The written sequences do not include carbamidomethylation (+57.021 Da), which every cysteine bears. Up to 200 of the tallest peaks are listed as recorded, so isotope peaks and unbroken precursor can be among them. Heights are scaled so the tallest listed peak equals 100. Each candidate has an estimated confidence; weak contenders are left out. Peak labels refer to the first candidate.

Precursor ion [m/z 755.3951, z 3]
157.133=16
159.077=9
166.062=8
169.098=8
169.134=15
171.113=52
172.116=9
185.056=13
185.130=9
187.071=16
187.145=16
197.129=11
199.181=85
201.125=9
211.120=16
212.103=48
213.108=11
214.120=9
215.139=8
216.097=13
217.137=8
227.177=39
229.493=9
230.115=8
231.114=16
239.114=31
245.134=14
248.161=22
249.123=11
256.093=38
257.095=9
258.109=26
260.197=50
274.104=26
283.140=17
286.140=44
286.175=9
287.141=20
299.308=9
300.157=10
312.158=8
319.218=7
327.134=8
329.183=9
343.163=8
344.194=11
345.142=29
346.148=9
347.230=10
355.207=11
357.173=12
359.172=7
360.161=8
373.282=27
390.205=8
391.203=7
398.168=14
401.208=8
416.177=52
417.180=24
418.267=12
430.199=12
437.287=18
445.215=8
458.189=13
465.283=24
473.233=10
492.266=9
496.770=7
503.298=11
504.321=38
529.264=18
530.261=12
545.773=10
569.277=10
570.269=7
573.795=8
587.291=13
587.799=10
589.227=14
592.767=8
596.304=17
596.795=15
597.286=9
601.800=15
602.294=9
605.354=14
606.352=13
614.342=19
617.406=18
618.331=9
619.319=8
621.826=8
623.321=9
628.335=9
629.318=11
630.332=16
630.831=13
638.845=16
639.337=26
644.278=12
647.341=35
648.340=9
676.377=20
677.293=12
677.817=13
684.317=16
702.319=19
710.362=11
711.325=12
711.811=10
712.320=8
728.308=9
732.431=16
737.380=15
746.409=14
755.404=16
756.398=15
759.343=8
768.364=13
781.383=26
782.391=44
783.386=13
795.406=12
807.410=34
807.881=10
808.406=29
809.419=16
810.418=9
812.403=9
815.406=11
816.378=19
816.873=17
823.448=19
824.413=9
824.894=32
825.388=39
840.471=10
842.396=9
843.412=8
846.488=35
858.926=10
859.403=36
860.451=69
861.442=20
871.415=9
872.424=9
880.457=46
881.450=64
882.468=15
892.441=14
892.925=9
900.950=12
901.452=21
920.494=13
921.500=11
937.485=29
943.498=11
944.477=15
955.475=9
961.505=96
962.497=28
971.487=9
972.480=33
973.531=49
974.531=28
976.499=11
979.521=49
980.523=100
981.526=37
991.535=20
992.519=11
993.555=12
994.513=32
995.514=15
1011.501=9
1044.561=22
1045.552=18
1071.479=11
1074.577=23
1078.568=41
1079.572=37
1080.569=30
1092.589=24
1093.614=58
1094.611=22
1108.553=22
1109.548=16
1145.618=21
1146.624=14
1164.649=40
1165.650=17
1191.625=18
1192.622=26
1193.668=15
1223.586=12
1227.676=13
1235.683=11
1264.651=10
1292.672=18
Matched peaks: 201.125 = y4-NH3++ | 248.161 = y2 | 347.230 = y3 | 418.267 = y4 | 430.199 = b7++ | 601.800 = b10-H2O++ | 602.294 = b10-NH3++ | 629.318 = y6-H2O | 647.341 = y6 | 648.340 = y6 isotope | 728.308 = b6-H2O | 746.409 = y7 | 809.419 = b14++ | 843.412 = y8-NH3 | 859.403 = b7 | 860.451 = y8 | 955.475 = b8-NH3 | 972.480 = b8 | 973.531 = y9 | 974.531 = y9 isotope | 1044.561 = y10 | 1145.618 = y11 | 1146.624 = y11 isotope | 1292.672 = y12
Call: MDKQNELLFTAINVNDAVTK
P(correct): 0.90
Other contenders: none found
Mods: none | Molecular formula: C98H162N26O33S | Calculated mass: 2263.1518 Da | Mass error: +5.1 ppm | Intensity explained: 13% | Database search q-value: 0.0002 | Order not shown by the fragments: M1-L7, N15-D16, T19-K20
Probably mixed in: VADALTNAVAHVDDM[+15.9949]PNALSALSDLHAHK (4+), giving 171.113 = b2 | 286.140 = b3 | 355.207 = y3 | 492.266 = y4 | 605.354 = y5 | 807.410 = y7 | 920.494 = y8 | 991.535 = y9 | 1078.568 = y10

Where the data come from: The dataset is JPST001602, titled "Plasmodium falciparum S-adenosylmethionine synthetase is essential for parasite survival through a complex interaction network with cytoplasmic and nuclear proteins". Conditions of this sample: organism: Plasmodium falciparum; strain: NF54; extract: streptavidin pull-down of biotinylated proteins; method: nanoLC-MS/MS Orbitrap Exploris 480 DDA positive mode. Protease: trypsin. Fragmentation = HCD.